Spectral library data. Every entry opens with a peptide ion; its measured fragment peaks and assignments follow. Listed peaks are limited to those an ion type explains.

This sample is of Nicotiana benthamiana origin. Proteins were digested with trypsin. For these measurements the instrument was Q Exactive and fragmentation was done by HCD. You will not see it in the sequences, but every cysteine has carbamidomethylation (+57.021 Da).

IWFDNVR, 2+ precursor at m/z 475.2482
(158.092,3.4%) "y(1)-NH3+"
(159.091,17.1%) "W immonium"
(175.118,21.6%) "y(1)+"
(230.076,2.3%) "int DN"
(263.101,2.1%) "int FD"
(272.175,23.5%) "a(2)+"
(274.187,2.8%) "y(2)+"
(300.169,9.3%) "b(2)+"
(371.203,2.7%) "y(3)-NH3+"
(377.147,5.0%) "int FDN"
(388.229,22.7%) "y(3)+"
(410.192,7.7%) "y(6)-NH3++"
(503.255,14.2%) "y(4)+"
(633.302,3.9%) "y(5)-NH3+"
(650.324,100.0%) "y(5)+"
(818.395,4.0%) "y(6)-H2O+"
(836.396,37.2%) "y(6)+"
Confidence in the match: firm

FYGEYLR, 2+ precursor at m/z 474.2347
(158.092,4.9%) "y(1)-NH3+"
(175.119,25.2%) "y(1)+"
(271.175,5.3%) "y(2)-NH3+"
(283.143,38.9%) "a(2)+"
(288.203,3.3%) "y(2)+"
(311.137,2.7%) "b(2)+"
(350.136,8.3%) "int YGE"
(434.240,3.5%) "y(3)-NH3+"
(451.268,11.4%) "y(3)+"
(619.319,2.6%) "y(5)-H2O+"
(620.305,3.4%) "y(5)-NH3+"
(637.329,100.0%) "y(5)+"
(783.357,6.8%) "y(6)-NH3+"
(800.392,35.9%) "y(6)+"
Confidence in the match: firm

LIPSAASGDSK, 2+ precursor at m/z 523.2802
(199.181,73.0%) "a(2)+"
(216.135,5.3%) "y(2)-H2O+"
(227.176,14.0%) "b(2)+"
(234.145,42.5%) "y(2)+"
(238.119,8.3%) "int PSA-H2O"
(256.130,10.9%) "int PSA"
(274.122,9.0%) "y(6)-NH3++"
(327.167,7.3%) "int PSAA"
(401.195,4.7%) "y(9)-H2O++"
(406.196,7.5%) "y(4)+"
(410.196,92.2%) "y(9)++"
(475.218,5.3%) "y(5)-H2O+"
(493.224,19.7%) "y(5)+"
(564.264,16.8%) "y(6)+"
(635.300,41.3%) "y(7)+"
(704.328,5.4%) "y(8)-H2O+"
(722.331,67.2%) "y(8)+"
(801.378,8.0%) "y(9)-H2O+"
(819.385,100.0%) "y(9)+"
Confidence in the match: firm

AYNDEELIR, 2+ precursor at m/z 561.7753
(157.108,4.8%) "y(1)-H2O+"
(158.092,24.4%) "y(1)-NH3+"
(175.119,100.0%) "y(1)+"
(207.113,51.5%) "a(2)+"
(235.107,10.9%) "b(2)+"
(288.203,5.6%) "y(2)+"
(401.288,6.7%) "y(3)+"
(530.330,11.2%) "y(4)+"
(659.372,20.7%) "y(5)+"
(774.399,20.0%) "y(6)+"
(871.417,16.3%) "y(7)-NH3+"
(888.443,60.4%) "y(7)+"
Confidence in the match: firm

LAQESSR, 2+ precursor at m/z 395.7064
(157.134,52.9%) "a(2)+"
(158.093,3.9%) "y(1)-NH3+"
(175.119,10.2%) "y(1)+"
(185.129,25.1%) "b(2)+"
(200.103,7.6%) "int AQ"
(230.113,1.4%) "int QE-CO"
(240.098,1.7%) "int QE-H2O"
(245.124,3.2%) "y(2)-NH3+"
(258.108,3.0%) "int QE"
(262.151,10.3%) "y(2)+"
(294.641,39.2%) "y(5)-H2O++"
(303.645,3.5%) "y(5)++"
(313.188,3.3%) "b(3)+"
(329.146,1.7%) "int AQE"
(330.652,3.0%) "y(6)-NH3++"
(331.174,1.6%) "y(3)-H2O+"
(332.156,3.0%) "y(3)-NH3+"
(339.164,1.4%) "y(6)++"
(349.183,42.6%) "y(3)+"
(460.216,6.8%) "y(4)-H2O+"
(478.226,56.3%) "y(4)+"
(588.274,13.0%) "y(5)-H2O+"
(589.259,30.2%) "y(5)-NH3+"
(606.285,100.0%) "y(5)+"
(659.311,1.8%) "y(6)-H2O+"
(660.295,6.5%) "y(6)-NH3+"
(677.322,86.9%) "y(6)+"
Confidence in the match: firm

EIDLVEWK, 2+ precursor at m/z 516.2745
(159.091,26.9%) "W immonium"
(185.164,16.8%) "int LV-CO"
(201.123,40.9%) "int ID-CO"
(213.159,8.2%) "int LV"
(215.138,98.8%) "a(2)+"
(225.123,27.4%) "b(2)-H2O+"
(229.118,34.3%) "int ID"
(243.132,8.1%) "b(2)+"
(288.134,6.5%) "int EW-CO"
(298.117,4.5%) "int EW-H2O"
(315.181,6.8%) "y(2)-H2O+"
(316.129,6.2%) "int EW"
(316.166,11.0%) "y(2)-NH3+"
(328.186,12.3%) "int DLV"
(333.191,100.0%) "y(2)+"
(340.149,31.1%) "b(3)-H2O+"
(342.202,6.3%) "int IDL"
(358.160,5.3%) "b(3)+"
(415.198,4.6%) "int VEW"
(444.223,58.4%) "y(3)-H2O+"
(453.234,14.5%) "b(4)-H2O+"
(457.227,17.4%) "int DLVE"
(462.233,40.9%) "y(3)+"
(552.301,2.1%) "b(5)-H2O+"
(561.302,74.9%) "y(4)+"
(674.386,26.7%) "y(5)+"
(771.409,4.3%) "y(6)-H2O+"
(789.412,77.8%) "y(6)+"
(902.502,4.0%) "y(7)+"
Confidence in the match: firm